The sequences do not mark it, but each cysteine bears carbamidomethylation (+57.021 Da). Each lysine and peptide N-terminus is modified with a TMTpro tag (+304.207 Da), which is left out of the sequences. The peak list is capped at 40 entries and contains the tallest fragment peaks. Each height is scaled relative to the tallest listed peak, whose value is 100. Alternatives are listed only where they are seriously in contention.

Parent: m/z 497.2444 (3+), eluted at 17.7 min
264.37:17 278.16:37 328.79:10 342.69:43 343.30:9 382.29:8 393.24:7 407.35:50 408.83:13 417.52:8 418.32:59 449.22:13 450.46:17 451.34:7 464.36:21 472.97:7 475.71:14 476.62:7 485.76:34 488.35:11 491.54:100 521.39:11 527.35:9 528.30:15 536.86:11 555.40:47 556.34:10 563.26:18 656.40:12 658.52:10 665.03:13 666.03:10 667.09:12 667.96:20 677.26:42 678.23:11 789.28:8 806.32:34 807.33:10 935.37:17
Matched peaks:
- 449.22: y3 +CNR
- 563.26: y4 +N
- 677.26: y5 +N
- 806.32: y6 +E
- 935.37: y7 +E
- 536.86: y8(2+) +H
- 418.32: b1 +L
- 555.40: b2 +H
- 278.16: b2(2+)
- 342.69: b3(2+) +E
- 407.35: b4(2+) +E
- 464.36: b5(2+) +N
- 521.39: b6(2+) +N
- 658.52: b8(2+) +CN
- 789.28: y6-NH3
- 527.35: a2
- 656.40: a3
- 491.54: precursor-H2O(3+)
- 556.34: b2 iso1
- 678.23: y5 iso1
- 807.33: y6 iso1
Top hit: LHEENNCNR
Reliability: 0.99
Competing matches: none
Precursor mass error: +3.3 ppm | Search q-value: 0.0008 | Protein: Integrin beta-3 (Itgb3, Q8R2H2) | Location: 650-658 | Organism: Rattus norvegicus | Measured neutral mass: 1488.711 Da

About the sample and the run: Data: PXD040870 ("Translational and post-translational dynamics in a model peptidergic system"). Derived from Rattus norvegicus. The sample: strain: Sprague Dawley; material: supraoptic nucleus (neuronal cell bodies); group: treatments mixed within TMT plex: control and 48 h water deprivation; fraction: 13. The protease here was trypsin. Tandem mass spectra were obtained on Orbitrap Fusion Lumos by means of CID fragmentation. Expect fragment mass errors of up to 0.5 m/z.